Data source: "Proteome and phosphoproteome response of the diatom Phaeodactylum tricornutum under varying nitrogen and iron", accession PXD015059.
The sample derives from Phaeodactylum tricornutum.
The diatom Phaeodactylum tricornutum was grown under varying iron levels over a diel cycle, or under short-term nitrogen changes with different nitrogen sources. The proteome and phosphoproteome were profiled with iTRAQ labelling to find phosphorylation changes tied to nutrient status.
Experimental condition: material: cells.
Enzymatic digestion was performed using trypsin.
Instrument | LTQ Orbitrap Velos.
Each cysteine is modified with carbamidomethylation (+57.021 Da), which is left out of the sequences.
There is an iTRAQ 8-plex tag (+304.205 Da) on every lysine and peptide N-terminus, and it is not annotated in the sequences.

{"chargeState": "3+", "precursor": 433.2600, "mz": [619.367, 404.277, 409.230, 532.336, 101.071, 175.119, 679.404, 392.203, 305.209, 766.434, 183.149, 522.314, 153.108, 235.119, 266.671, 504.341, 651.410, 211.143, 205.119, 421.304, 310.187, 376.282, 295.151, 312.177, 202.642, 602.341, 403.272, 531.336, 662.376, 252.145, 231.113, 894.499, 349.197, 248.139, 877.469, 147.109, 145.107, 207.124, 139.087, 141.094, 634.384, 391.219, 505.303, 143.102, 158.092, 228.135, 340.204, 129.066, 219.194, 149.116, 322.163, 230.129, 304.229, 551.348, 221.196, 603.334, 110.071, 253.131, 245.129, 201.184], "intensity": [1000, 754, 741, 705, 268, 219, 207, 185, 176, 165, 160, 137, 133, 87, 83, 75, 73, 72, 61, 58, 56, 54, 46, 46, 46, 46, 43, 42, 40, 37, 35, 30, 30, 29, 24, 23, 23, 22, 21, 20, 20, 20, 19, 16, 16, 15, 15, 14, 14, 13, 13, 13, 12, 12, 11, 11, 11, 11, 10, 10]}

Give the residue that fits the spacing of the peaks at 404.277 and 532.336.
With a residue mass of 128.059, glutamine (Q) matches the gap of 128.059.

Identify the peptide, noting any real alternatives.
VQFPLPHR, probability 99%

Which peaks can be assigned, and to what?
  175.119 y(1)+ +R
  312.177 y(2)+ +H
  409.230 y(3)+ +P
  205.119 y(3)++
  522.314 y(4)+ +L
  619.367 y(5)+ +P
  310.187 y(5)++
  766.434 y(6)+ +F
  894.499 y(7)+ +Q
  404.277 b(1)+ +V
  532.336 b(2)+ +Q
  679.404 b(3)+ +F
  158.092 y(1)-NH3+
  295.151 y(2)-NH3+
  391.219 y(3)-H2O+
  392.203 y(3)-NH3+
  602.341 y(5)-NH3+
  877.469 y(7)-NH3+
  662.376 b(3)-NH3+
  376.282 a(1)+
  504.341 a(2)+
  651.410 a(3)+
  183.149 internal PL-CO
  207.124 internal PH-CO
  211.143 internal PL
  235.119 internal PH
  245.129 internal FP
  101.071 imm. Q
  110.071 imm. H

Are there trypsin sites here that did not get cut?
Zero missed sites.

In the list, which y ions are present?
y1, y2, y3, y4, y5, y6 and y7.